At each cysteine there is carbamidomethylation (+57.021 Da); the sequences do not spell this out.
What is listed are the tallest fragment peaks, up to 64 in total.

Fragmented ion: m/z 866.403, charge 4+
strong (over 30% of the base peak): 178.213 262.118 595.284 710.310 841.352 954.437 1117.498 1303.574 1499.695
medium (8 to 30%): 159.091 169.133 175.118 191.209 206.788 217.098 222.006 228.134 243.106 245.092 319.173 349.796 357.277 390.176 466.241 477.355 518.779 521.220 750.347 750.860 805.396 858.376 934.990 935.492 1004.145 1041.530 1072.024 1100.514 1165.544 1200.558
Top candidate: FNQTYQLAHGTAEEK[+114.0429]MPVWYIMDEFGSR (90%)
Mods: a diglycine remnant of ubiquitin on K15
Bonds covered: 12 of 27
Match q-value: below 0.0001
Protein match: Tubulin--tyrosine ligase-like protein 12 (TTLL12, Q14166)
Residues: 173-200
Observed mass: 3461.583 Da
Assignments: [(175.118, "y(1)"), (319.173, "y(3)"), (466.241, "y(4)"), (595.284, "y(5)"), (710.310, "y(6)"), (841.352, "y(7)"), (954.437, "y(8)"), (1117.498, "y(9)"), (1303.574, "y(10)"), (1499.695, "y(12)"), (750.347, "y(12) 2+"), (262.118, "b(2)"), (390.176, "b(3)"), (245.092, "b(2)-NH3"), (159.091, "Imm-W")]

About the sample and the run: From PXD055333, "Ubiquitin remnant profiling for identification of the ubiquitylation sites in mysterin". organism=Homo sapiens. Sample details: strain: HEK293T; material: cells; genotype: mysterin RING finger and ATPase mutant (H4014N/K2426A/K2775A) overexpression; extract: K-ε-GG ubiquitin remnant peptide enrichment. The peptides come from proteins digested with trypsin. Data were collected with HCD fragmentation on Orbitrap Fusion Lumos.